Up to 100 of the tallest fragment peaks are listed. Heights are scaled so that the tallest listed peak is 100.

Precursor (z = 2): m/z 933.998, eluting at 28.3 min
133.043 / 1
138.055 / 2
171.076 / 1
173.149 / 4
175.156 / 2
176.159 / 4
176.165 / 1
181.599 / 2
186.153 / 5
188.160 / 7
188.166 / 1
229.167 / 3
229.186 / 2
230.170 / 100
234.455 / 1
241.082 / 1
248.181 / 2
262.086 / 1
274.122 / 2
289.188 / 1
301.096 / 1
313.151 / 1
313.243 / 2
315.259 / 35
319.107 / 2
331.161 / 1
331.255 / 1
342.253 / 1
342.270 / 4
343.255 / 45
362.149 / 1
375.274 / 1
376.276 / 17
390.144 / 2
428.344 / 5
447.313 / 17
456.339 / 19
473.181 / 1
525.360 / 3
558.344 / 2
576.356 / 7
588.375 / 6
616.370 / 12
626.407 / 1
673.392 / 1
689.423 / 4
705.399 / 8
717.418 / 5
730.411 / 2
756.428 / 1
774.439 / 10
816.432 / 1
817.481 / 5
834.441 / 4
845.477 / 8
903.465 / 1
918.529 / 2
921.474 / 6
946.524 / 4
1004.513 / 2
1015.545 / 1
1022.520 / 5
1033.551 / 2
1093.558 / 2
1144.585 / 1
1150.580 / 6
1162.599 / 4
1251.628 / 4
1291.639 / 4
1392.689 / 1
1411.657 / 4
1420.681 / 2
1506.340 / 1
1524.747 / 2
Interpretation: [TMT6plex]-IIC[Carbamidomethyl]TGATSEEEAK[TMT6plex], very high, 99%
Modifications: a TMT 6/10/11-plex tag on the N-terminus, carbamidomethylation on C3 and a TMT 6/10/11-plex tag on K13 | Molecular formula: C73[13C]8H137N17[15N]2O28S | Calculated mass: 1865.9810 Da | Matched intensity: 86% | Bond coverage: 12 of 12 | Precursor neutral mass: 1865.981 Da
Explained peaks:
m/z 376.276: y1
m/z 447.313: y2
m/z 576.356: y3
m/z 705.399: y4
m/z 834.441: y5
m/z 921.474: y6
m/z 1022.520: y7
m/z 1093.558: y8
m/z 1150.580: y9
m/z 1251.628: y10
m/z 1411.657: y11
m/z 1524.747: y12
m/z 343.255: b1
m/z 456.339: b2
m/z 616.370: b3
m/z 717.418: b4
m/z 774.439: b5
m/z 845.477: b6
m/z 946.524: b7
m/z 1033.551: b8
m/z 1162.599: b9
m/z 1291.639: b10
m/z 1420.681: b11
m/z 558.344: y3-H2O
m/z 816.432: y5-H2O
m/z 903.465: y6-H2O
m/z 1004.513: y7-H2O
m/z 756.428: b5-H2O
m/z 1015.545: b8-H2O
m/z 1144.585: b9-H2O
m/z 315.259: a1
m/z 428.344: a2
m/z 588.375: a3
m/z 689.423: a4
m/z 817.481: a6
m/z 918.529: a7
m/z 1392.689: a11
m/z 262.086: int(C[Carbamidomethyl]T)
m/z 274.122: int(IC[Carbamidomethyl])
m/z 301.096: int(C[Carbamidomethyl]TG-H2O)
m/z 319.107: int(C[Carbamidomethyl]TG)
m/z 331.161: int(TGAT)
m/z 390.144: int(C[Carbamidomethyl]TGA)
m/z 133.043: immonium C(cam)
m/z 230.170: whole tag

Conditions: Origin (species): Rattus norvegicus. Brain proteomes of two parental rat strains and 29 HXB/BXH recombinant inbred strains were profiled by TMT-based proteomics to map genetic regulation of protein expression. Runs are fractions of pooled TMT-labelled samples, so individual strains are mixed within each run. Protein digestion was performed with trypsin. MS instrument: Orbitrap Fusion | fragmentation: HCD.